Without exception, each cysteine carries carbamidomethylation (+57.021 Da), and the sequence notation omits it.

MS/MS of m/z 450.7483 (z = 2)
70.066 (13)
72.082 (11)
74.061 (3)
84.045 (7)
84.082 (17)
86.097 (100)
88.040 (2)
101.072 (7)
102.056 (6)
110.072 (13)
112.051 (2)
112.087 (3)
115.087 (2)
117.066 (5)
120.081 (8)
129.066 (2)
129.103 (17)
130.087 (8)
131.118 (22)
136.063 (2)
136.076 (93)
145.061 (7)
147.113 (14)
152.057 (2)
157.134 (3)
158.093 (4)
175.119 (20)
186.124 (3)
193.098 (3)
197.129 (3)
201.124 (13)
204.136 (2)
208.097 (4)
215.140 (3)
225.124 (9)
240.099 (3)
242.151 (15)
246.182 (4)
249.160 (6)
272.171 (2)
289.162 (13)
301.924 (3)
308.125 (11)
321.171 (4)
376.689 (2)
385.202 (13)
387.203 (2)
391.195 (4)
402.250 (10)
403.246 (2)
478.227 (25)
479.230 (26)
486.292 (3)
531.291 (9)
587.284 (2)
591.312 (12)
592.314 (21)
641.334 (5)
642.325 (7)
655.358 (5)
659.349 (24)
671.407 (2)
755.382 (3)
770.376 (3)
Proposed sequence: LQQELGGR
Probability: 99%
Could also be: none found
Mods: none; Elemental formula: C37H65N13O13; Explained intensity: 38%; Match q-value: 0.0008; Species: Homo sapiens; Order taken from the database: L1-Q2
Labelled peaks:
70.066 (13) = none
72.082 (11) = none
74.061 (3) = none
84.045 (7) = immonium E-H2O
84.082 (17) = none
86.097 (100) = immonium L/I
88.040 (2) = none
101.072 (7) = immonium Q
102.056 (6) = immonium E
110.072 (13) = none
112.051 (2) = none
112.087 (3) = immonium R-NH3
115.087 (2) = none
117.066 (5) = none
120.081 (8) = none
129.066 (2) = none
129.103 (17) = none
130.087 (8) = none
131.118 (22) = none
136.063 (2) = none
136.076 (93) = none
145.061 (7) = none
147.113 (14) = none
152.057 (2) = none
157.134 (3) = none
158.093 (4) = y1-NH3
175.119 (20) = y1
186.124 (3) = none
193.098 (3) = none
197.129 (3) = none
201.124 (13) = none
204.136 (2) = none
208.097 (4) = none
215.140 (3) = none
225.124 (9) = b2-NH3
240.099 (3) = none
242.151 (15) = b2
246.182 (4) = none
249.160 (6) = none
272.171 (2) = none
289.162 (13) = y3
301.924 (3) = none
308.125 (11) = none
321.171 (4) = y6-H2O++
376.689 (2) = none
385.202 (13) = y7-H2O++
387.203 (2) = none
391.195 (4) = none
402.250 (10) = y4
403.246 (2) = none
478.227 (25) = none
479.230 (26) = none
486.292 (3) = none
531.291 (9) = y5
587.284 (2) = none
591.312 (12) = none
592.314 (21) = none
641.334 (5) = y6-H2O
642.325 (7) = y6-NH3
655.358 (5) = none
659.349 (24) = y6
671.407 (2) = none
755.382 (3) = none
770.376 (3) = y7-NH3
Likely interfering peptide: SGYLSSER/2 at m/z 449.72, with 145.061 (b2); 308.125 (b3); 391.195 (y3); 478.227 (y4); 591.312 (y5)

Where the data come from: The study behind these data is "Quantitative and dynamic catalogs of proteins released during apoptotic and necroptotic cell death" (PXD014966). The sample originates from Homo sapiens. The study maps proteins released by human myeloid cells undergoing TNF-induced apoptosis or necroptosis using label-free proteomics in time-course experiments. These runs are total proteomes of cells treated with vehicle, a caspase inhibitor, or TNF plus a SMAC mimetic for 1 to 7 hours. Urea denaturation and sonication, DTT reduction, iodoacetamide alkylation, LysC/trypsin overnight digestion, C18 StageTip cleanup; label-free LC-MS/MS on Orbitrap instruments. The sample: treatment: vehicle (DMSO); time: 7 h; method: label-free. The proteins were cleaved with trypsin. Fragmentation was carried out by HCD.